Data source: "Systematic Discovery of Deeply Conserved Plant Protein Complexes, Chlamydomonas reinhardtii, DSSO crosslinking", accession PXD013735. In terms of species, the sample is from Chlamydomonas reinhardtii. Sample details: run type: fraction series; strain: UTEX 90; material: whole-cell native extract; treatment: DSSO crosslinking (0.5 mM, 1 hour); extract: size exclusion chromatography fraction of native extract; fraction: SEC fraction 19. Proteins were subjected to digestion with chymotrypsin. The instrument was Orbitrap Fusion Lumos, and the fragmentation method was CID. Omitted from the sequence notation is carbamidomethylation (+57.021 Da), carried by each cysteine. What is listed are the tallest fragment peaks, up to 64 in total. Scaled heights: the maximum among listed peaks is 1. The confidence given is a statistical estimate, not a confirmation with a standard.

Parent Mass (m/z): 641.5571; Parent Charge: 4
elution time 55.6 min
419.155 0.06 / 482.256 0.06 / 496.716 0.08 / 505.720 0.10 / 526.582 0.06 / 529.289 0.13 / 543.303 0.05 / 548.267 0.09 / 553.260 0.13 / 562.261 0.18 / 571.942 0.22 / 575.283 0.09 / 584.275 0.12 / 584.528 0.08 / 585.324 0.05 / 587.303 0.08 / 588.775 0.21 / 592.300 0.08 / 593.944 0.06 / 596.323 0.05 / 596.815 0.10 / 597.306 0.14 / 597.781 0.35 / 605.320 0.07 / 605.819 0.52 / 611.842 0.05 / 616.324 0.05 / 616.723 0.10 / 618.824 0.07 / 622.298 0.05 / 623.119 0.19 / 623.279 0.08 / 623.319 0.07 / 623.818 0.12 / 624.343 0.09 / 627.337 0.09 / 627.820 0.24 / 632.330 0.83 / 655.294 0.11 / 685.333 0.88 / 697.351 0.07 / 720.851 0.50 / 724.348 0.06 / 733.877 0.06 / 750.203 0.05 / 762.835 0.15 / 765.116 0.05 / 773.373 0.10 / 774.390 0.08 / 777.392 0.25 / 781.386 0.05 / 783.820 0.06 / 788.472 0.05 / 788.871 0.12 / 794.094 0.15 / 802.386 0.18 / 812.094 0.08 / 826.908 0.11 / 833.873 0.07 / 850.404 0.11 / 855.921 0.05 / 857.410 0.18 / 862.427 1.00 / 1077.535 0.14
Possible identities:
1. TGSFDRSVCLADARTPQGDPARW (prob. 0.90)
Modifications: only the fixed ones
Chemical formula: C108H167N35O36S
Error: -1.6 ppm
Matched intensity: 41%
Bond coverage: 10 of 22
Protein: Uncharacterized protein (CHLRE_01g035000v5, A0A2K3E700)
Precursor neutral mass: 2562.199 Da
Assignments:
* 529.289 = y4
* 592.300 = y10 2+
* 627.820 = y11 2+ +A
* 685.333 = y12 2+ +D
* 720.851 = y13 2+ +A
* 777.392 = y14 2+ +L
* 857.410 = y15 2+ +C
* 571.942 = y15 3+
* 724.348 = y19 3+
* 773.373 = y20 3+ +F
* 802.386 = y21 3+ +S
* 850.404 = b8
* 505.720 = b9 2+ +C
* 562.261 = b10 2+ +L
* 597.781 = b11 2+ +A
* 655.294 = b12 2+ +D
* 496.716 = b9-H2O 2+
* 553.260 = b10-H2O 2+
* 588.775 = b11-H2O 2+